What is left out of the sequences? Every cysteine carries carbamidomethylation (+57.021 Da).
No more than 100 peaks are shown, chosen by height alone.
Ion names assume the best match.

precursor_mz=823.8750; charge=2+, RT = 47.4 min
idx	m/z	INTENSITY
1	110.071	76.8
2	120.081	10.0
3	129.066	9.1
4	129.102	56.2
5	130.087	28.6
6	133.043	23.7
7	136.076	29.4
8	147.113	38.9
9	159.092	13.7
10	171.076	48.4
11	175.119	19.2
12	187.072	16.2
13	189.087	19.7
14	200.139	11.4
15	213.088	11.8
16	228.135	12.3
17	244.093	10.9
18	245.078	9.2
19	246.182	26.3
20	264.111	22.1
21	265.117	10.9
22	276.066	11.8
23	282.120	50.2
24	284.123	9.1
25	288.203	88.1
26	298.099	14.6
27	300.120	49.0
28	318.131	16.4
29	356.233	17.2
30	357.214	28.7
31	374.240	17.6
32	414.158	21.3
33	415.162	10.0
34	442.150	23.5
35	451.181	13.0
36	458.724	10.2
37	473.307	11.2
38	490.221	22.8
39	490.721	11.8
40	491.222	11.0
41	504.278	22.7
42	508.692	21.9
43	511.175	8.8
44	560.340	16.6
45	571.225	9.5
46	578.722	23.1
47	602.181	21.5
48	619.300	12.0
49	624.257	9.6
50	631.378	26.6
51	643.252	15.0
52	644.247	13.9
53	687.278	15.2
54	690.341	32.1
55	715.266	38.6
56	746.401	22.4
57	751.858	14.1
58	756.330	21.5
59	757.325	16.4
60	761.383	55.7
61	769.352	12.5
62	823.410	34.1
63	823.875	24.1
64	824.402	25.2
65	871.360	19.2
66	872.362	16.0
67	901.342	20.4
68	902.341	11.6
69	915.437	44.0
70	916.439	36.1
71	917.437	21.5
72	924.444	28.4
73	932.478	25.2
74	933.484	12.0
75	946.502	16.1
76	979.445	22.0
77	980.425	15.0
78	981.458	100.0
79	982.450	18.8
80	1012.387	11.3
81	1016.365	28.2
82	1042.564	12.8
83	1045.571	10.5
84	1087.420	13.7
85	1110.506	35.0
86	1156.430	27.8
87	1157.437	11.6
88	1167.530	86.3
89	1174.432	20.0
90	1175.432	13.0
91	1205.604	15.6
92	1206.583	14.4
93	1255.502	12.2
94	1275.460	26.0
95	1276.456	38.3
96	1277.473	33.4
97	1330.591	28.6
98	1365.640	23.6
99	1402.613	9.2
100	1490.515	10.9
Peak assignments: 147.113 y1 +K | 246.182 y2 +V | 374.240 y3 +Q | 473.307 y4 +V | 560.340 y5 +S | 631.378 y6 +A | 746.401 y7 +D | 932.478 y8 +W | 1045.571 y9 +L | 1205.604 y10 +C | 1365.640 y11 +C | 751.858 y12^2+ +H | 282.120 b3 +SGH | 442.150 b4 +C | 602.181 b5 +C | 715.266 b6 +L | 901.342 b7 +W | 451.181 b7^2+ | 1016.365 b8 +D | 508.692 b8^2+ | 1087.420 b9 +A | 1174.432 b10 +S | 129.102 y1-18 | 130.087 y1-17 | 356.233 y3-18 | 357.214 y3-17 | 264.111 b3-18 | 1156.430 b10-18 | 578.722 b10-18^2+ | 1255.502 b11-18 | 414.158 a4 | 823.875 precursor^2+ | 110.071 immonium H | 133.043 immonium C(cam) | 159.092 immonium W | 415.162 a4 13C | 902.341 b7 13C | 933.484 y8 13C | 1157.437 b10-18 13C | 1175.432 b10 13C
Best candidate: SGHCCLWDASVQVK, 99%
Formula: C69H107N21O22S2 | Explained intensity: 40% | Bonds covered: 12 of 13 | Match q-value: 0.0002 | Observed mass: 1645.735 Da | Peptide ends: one end was not made by the enzyme | Order not shown by the fragments: S1-G2

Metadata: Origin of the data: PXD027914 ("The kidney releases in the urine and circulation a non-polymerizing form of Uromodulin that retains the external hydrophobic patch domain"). Sample origin: Homo sapiens. Recorded for this sample: material: urine; method: Orbitrap Exploris 480, FAIMS 3 compensation voltages, 180 min gradient. Cleaved with trypsin. Which fragmentation method? HCD.